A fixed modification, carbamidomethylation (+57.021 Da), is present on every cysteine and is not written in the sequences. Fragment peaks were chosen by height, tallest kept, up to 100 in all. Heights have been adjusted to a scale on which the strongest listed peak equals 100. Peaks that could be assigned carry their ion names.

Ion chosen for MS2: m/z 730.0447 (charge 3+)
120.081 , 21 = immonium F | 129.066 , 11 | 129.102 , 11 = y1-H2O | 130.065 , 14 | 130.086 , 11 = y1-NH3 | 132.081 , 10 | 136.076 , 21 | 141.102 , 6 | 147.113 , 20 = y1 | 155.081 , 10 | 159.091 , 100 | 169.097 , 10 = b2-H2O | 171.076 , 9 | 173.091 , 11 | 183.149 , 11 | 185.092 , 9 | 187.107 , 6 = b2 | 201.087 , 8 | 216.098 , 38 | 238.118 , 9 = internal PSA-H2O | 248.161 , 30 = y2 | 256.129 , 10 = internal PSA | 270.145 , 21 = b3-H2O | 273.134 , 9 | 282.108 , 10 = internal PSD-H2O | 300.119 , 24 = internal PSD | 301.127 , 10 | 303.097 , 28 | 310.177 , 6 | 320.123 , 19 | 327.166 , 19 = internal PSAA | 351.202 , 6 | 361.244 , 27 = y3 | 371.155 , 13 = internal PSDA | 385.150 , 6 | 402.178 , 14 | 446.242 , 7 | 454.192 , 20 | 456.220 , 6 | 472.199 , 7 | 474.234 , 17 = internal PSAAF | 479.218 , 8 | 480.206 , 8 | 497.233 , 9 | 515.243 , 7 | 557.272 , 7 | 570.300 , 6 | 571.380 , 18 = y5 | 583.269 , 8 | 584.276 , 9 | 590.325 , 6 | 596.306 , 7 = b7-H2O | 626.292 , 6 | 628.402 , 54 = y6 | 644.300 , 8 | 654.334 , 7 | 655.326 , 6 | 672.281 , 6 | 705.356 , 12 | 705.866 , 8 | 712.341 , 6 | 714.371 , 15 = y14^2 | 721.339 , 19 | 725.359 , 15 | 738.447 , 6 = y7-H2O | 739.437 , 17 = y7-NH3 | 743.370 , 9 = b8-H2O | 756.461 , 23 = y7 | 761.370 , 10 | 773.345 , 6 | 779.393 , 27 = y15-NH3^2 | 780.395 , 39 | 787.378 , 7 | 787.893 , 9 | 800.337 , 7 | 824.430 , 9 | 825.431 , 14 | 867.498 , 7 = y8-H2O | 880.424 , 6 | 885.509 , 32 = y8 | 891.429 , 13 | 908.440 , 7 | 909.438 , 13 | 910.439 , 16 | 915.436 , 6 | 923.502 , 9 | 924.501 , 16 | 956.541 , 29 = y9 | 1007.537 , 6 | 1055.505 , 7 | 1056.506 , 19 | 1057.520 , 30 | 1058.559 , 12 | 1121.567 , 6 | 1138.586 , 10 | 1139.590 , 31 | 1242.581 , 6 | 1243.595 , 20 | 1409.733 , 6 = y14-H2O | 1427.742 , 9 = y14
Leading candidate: VSTPSAAFPSDATAEQGPILTK
Assignment confidence: very high
Modifications: none; Elemental formula: C96H154N24O34; Mass error: +2.9 ppm; Species: Homo sapiens; Precursor neutral mass: 2187.112 Da; Order not shown by the fragments: V1-S2, T3-F8, P9-T13, P18-I19
Likely interfering peptide: TNWFEPVGSEYK/2 at m/z 728.84, with 216.098 is b2, 310.177 is y2, 402.178 is b3, 583.269 is y5, 908.440 is y8, 1055.505 is y9

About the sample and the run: Source organism: Homo sapiens. Sample details: method: Q Exactive, LC-MS/MS. Method used for fragmentation: HCD.